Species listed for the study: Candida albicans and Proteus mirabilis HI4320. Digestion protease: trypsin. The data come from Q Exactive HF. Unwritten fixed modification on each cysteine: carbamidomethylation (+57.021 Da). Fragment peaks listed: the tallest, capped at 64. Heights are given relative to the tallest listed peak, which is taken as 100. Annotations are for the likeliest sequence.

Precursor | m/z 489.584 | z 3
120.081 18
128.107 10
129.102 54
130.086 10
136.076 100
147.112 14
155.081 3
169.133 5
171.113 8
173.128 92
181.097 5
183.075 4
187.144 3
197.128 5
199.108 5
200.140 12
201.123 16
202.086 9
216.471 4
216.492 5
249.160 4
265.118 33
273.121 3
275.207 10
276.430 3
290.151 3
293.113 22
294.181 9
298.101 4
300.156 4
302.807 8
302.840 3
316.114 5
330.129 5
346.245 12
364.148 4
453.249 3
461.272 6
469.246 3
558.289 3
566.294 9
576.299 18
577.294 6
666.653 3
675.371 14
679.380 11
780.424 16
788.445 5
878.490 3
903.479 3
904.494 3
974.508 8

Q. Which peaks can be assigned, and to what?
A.
mz,ion
147.112,y1+
275.207,y2+
346.245,y3+
461.272,y4+
576.299,y5+
675.371,y6+
788.445,y7+
903.479,y8+
974.508,y9+
201.123,b2+
129.102,y1-H2O+
130.086,y1-NH3+
558.289,y5-H2O+
173.128,a2+
200.140,AK internal
265.118,YE-CO internal
293.113,YE internal
298.101,EAD-H2O internal
300.156,ADL internal
316.114,EAD internal
330.129,VDD internal
364.148,YEA internal
136.076,imm Y

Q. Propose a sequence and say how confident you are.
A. SLYEADLVDDAKK
Match confidence: 99%

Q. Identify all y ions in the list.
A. y1, y2, y3, y4, y5, y6, y7, y8 and y9.

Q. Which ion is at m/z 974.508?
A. m/z 974.508 is assigned as y9+, that is, the last 9 residues (ADLVDDAKK), charge 1+.

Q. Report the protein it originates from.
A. Phosphoglycerate kinase (pgk, B4EUH8, Proteus mirabilis), residues 232 to 244.